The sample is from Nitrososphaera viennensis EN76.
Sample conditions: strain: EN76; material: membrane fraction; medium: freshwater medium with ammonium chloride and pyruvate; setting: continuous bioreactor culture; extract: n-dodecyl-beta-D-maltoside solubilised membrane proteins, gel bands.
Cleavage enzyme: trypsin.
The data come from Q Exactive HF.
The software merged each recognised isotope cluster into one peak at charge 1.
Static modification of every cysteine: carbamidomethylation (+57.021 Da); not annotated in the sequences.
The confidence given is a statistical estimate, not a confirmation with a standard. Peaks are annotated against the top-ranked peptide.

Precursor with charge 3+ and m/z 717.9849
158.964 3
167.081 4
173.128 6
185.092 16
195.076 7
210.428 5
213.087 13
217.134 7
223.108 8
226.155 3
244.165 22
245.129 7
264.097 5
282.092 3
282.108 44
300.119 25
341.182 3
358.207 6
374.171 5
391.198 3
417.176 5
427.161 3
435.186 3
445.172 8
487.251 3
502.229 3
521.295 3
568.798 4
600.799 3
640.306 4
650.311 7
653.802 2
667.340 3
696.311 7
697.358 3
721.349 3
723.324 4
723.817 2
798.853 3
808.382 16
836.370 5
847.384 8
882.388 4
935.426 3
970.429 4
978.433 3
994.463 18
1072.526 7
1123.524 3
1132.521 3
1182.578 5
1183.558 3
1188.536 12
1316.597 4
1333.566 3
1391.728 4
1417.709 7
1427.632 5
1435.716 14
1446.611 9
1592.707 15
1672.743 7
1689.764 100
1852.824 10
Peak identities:
244.165 y2
358.207 y3
487.251 y4
650.311 y5
721.349 y6
808.382 y7
994.463 y8
1188.536 y10
1316.597 y11
723.324 y12²⁺
1592.707 y13
1689.764 y14
1852.824 y15
970.429 y16²⁺
213.087 b2
300.119 b3
226.155 y2-H2O
341.182 y3-NH3
1427.632 y12-H2O
1672.743 y14-NH3
195.076 b2-H2O
282.108 b3-H2O
445.172 b4-H2O
185.092 a2
217.134 PF-CO internal
245.129 PF internal
374.171 PFE internal
502.229 PFEQ internal
696.311 PFEQGH internal
Plausible peptides:
1. DPSYPFEQGHWSAYENPK [99%]
Mods: none
Molecular formula: C99H130N24O31
Calculated mass: 2150.9334 Da
Error: -0.2 ppm
Explained intensity: 71%
Protein: Peptide/opine/nickel ABC uptake transporter, substrate-binding protein (NVIE_016160, A0A060HK31)
Position in protein: 693-710
Species: Nitrososphaera viennensis
Neutral mass: 2150.933 Da